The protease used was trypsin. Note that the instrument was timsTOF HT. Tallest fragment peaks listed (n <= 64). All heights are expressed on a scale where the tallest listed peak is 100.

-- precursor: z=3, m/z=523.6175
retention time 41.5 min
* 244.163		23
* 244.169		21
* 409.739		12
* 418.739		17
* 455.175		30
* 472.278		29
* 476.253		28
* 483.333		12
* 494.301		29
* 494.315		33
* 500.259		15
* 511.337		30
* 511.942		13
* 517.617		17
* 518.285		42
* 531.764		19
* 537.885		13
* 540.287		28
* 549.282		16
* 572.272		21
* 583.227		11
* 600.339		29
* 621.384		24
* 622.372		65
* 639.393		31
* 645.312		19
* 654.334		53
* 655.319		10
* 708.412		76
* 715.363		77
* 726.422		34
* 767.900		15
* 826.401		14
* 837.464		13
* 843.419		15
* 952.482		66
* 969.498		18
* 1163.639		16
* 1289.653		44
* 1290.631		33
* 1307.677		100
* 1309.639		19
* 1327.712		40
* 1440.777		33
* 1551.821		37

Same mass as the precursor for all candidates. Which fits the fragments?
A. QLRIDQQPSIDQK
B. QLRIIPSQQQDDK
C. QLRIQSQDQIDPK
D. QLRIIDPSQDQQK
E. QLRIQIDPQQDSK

Pick C, QLRIQSQDQIDPK. How many b and y ions match? 3 for A, 3 for B, 12 for C, 3 for D and 4 for E.

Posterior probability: 0.99
Annotated peaks: 244.16 = y2, 418.74 = b7-H2O 2+, 472.28 = y4, 476.25 = b8-H2O 2+, 494.32 = b4-NH3, 511.34 = b4, 517.62 = p-H2O 3+, 540.29 = b9-H2O 2+, 549.28 = b9 2+, 600.34 = y5, 621.38 = b5-H2O, 622.37 = b5-NH3, 639.39 = b5, 654.33 = b11-H2O 2+, 708.41 = b6-H2O, 715.36 = y6, 726.42 = b6, 826.40 = y7-NH3, 837.46 = b7-NH3, 843.42 = y7, 952.48 = b8-NH3, 969.50 = b8, 1307.68 = b11-H2O, 1327.71 = y11, 1440.78 = y12